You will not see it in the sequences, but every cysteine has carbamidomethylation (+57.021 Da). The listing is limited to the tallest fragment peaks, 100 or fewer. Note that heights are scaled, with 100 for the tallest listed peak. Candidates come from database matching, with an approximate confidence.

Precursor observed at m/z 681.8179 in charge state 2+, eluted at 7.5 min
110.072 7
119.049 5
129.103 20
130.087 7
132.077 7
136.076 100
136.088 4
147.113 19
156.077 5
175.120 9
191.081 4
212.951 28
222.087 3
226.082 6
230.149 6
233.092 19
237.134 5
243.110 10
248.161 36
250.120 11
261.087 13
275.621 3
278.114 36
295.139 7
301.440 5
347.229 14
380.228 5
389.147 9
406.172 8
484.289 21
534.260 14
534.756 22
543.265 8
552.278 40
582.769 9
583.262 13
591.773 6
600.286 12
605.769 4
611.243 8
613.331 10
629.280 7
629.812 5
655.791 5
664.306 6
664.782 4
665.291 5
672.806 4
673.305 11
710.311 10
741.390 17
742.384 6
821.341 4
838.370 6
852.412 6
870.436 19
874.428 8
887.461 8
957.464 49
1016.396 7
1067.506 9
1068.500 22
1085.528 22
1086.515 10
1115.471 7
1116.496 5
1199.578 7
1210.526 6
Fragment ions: 147.113 -> y1, 248.161 -> y2, 347.229 -> y3, 484.289 -> y4, 613.331 -> y5, 741.390 -> y6, 870.436 -> y7, 957.464 -> y8, 1085.528 -> y9, 543.265 -> y9^2, 600.286 -> y10^2, 278.114 -> b2, 406.172 -> b3, 1115.471 -> b9, 129.103 -> y1-H2O, 130.087 -> y1-NH3, 230.149 -> y2-H2O, 1067.506 -> y9-H2O, 1068.500 -> y9-NH3, 534.260 -> y9-H2O^2, 534.756 -> y9-NH3^2, 591.773 -> y10-NH3^2, 261.087 -> b2-NH3, 389.147 -> b3-NH3, 250.120 -> a2, 673.305 -> precursor-NH3^2, 237.134 -> int. HV, 243.110 -> int. NQ, 110.072 -> immonium H, 136.076 -> immonium Y
Top candidate: YNQSEQEHVTK 99%
PTMs: none
Formula: C57H87N17O22
Precursor error: +0.1 ppm
Intensity explained: 65%
Backbone bonds with an ion: 10 of 10
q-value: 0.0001
Protein: Tetraspanin (cd151l, Q6P031)
Position in protein: 134-144
Protein's organism: Danio rerio
Observed mass: 1361.621 Da

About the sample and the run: The sample was prepared from Danio rerio. Sample details: material: gastrointestinal tract. Proteins were proteolysed with trypsin. Acquisition details: instrument Q Exactive HF, fragmentation HCD.